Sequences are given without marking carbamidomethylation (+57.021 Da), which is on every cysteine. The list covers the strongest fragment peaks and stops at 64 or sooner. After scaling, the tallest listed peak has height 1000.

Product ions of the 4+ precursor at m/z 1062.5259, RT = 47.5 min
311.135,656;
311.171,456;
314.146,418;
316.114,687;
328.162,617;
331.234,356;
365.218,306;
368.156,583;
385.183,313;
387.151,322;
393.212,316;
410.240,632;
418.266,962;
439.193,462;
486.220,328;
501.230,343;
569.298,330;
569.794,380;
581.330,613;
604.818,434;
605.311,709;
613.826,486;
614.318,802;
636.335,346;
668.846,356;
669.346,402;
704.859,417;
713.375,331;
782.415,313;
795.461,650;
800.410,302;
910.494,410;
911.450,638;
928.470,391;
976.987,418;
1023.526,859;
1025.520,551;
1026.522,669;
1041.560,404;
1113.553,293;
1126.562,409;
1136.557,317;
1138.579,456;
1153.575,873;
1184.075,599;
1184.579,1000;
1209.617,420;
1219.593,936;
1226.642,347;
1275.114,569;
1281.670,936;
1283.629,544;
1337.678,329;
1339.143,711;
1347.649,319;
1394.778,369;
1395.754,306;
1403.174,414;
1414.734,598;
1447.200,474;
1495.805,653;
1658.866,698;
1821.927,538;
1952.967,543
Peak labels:
- 331.234: y3 +IAK
- 418.266: y4 +S
- 581.330: y5 +Y
- 795.461: y7 +TL
- 910.494: y8 +D
- 1025.520: y9 +D
- 1153.575: y10 +Q
- 1281.670: y11 +K
- 1495.805: y13 +TL
- 1658.866: y14 +Y
- 1821.927: y15 +Y
- 1952.967: y16 +M
- 976.987: y16^2
- 1026.522: y17^2 +V
- 1126.562: y19^2 +EA
- 1184.075: y20^2 +D
- 1219.593: y21^2 +A
- 1283.629: y22^2 +Q
- 1347.649: y23^2 +Q
- 1447.200: y25^2 +AQ
- 928.470: b8
- 1041.560: b9 +L
- 1226.642: b11 +NA
- 613.826: b11^2
- 713.375: b13^2 +QA
- 1136.557: y10-NH3
- 1275.114: y22-NH3^2
- 1339.143: y23-NH3^2
- 1403.174: y24-NH3^2
- 311.171: b3-H2O
- 410.240: b4-H2O
- 1138.579: b10-NH3
- 569.298: b10-H2O^2
- 569.794: b10-NH3^2
- 1209.617: b11-NH3
- 604.818: b11-H2O^2
- 605.311: b11-NH3^2
- 1337.678: b12-NH3
- 668.846: b12-H2O^2
- 704.859: b13-NH3^2
- 314.146: int NAQ
- 316.114: int ADE
- 328.162: int QAQ
- 385.183: int QQQ
- 387.151: int ADEA
- 486.220: int QDEL
- 501.230: int KQDE
- 669.346: b12-H2O^2 13C
- 1184.579: y20^2 13C
Assignment: QLSVKQDELNAQAQQQADEAVMYYTLKQDDTLYSIAK, probability 99%
Modified residues: none
Mass error: +0.1 ppm
Intensity explained: 78%
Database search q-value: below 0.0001
Order not shown by the fragments: Q1-E8, N10-A11, E19-A20, T25-L26, T31-L32, I35-K37

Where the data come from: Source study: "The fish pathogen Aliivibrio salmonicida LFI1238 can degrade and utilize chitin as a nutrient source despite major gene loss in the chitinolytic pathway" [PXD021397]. The sample comes from Aliivibrio salmonicida LFI1238. The study tests whether the fish pathogen Aliivibrio salmonicida LFI1238 can degrade and use chitin despite gene decay in its chitinolytic pathway. Proteomics was done on cultures grown on beta-chitin as the sole carbon source, split into supernatant, cell pellet and substrate-bound fractions, to detect the chitinase and lytic polysaccharide monooxygenases. Sample details: strain: LFI1238; medium: minimal medium with 1% beta-chitin as sole carbon source; time: mid-exponential phase. Digestion was done with trypsin. The mass spectrometer used was Q Exactive, with HCD as the fragmentation method.